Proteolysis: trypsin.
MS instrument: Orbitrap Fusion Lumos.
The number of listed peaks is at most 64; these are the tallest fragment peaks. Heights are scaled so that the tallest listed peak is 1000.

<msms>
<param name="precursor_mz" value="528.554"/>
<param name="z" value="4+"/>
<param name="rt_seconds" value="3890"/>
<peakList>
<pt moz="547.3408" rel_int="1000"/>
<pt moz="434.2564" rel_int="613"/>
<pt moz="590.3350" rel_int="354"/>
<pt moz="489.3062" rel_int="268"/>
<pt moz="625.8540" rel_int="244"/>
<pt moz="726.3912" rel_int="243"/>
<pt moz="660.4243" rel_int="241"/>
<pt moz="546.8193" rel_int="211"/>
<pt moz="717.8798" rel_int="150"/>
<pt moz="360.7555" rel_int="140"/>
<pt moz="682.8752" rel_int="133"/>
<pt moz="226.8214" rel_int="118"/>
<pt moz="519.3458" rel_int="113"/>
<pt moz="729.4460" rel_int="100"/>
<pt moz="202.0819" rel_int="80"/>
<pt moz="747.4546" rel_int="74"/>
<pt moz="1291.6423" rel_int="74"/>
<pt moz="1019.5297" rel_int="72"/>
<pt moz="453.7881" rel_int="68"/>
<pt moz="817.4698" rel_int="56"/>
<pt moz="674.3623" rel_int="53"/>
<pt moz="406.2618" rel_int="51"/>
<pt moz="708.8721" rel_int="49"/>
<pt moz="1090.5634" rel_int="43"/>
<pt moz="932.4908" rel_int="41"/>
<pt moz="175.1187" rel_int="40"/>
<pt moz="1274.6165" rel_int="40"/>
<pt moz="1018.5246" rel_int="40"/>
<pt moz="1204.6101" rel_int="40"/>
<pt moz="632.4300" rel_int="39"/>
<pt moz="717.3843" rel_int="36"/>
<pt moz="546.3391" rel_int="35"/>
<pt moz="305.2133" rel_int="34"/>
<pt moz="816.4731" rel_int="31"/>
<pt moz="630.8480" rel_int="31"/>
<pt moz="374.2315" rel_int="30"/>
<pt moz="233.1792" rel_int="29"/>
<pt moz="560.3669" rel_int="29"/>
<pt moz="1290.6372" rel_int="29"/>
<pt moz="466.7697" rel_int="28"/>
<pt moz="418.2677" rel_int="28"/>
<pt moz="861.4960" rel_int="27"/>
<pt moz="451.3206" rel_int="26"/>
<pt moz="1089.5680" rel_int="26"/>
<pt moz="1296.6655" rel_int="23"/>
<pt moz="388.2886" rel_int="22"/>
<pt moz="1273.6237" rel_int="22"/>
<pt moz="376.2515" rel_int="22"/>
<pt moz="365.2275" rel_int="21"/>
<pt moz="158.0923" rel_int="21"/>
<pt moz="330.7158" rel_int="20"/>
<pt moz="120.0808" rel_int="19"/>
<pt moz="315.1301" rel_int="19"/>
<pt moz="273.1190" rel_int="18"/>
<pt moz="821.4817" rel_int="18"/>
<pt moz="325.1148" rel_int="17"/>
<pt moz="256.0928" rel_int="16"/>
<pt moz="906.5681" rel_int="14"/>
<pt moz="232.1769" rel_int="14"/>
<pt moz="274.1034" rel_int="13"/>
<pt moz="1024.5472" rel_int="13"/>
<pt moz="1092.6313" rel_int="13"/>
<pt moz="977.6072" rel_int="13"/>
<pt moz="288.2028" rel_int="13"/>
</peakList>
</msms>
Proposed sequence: [TMTpro]-ELISNASDAADK[TMTpro]LR
How sure: firm, 99%
Chemical formula: C78[13C]14H157N21[15N]4O30
Calculated monoisotopic mass: 2110.1879 Da
Bonds covered: 13 of 13
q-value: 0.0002
Annotation: {"y1-NH3": 158.0923, "y1": 175.1187, "int. SN": 202.0819, "int. ASD-H2O": 256.0928, "int. SNA": 273.1190, "int. ASD": 274.1034, "y2": 288.2028, "intact tag": 305.2133, "y3++": 360.7555, "a1": 406.2618, "y4++": 418.2677, "b1": 434.2564, "y5++": 453.7881, "y6++": 489.3062, "a2": 519.3458, "y7++": 546.8193, "b2": 547.3408, "y8++": 590.3350, "y9++": 625.8540, "a3": 632.4300, "b3": 660.4243, "y10-NH3++": 674.3623, "y10++": 682.8752, "y11-H2O++": 717.3843, "y11-NH3++": 717.8798, "y11++": 726.3912, "b4-H2O": 729.4460, "b4": 747.4546, "b5": 861.4960, "y5": 906.5681, "y6": 977.6072, "y7": 1092.6313}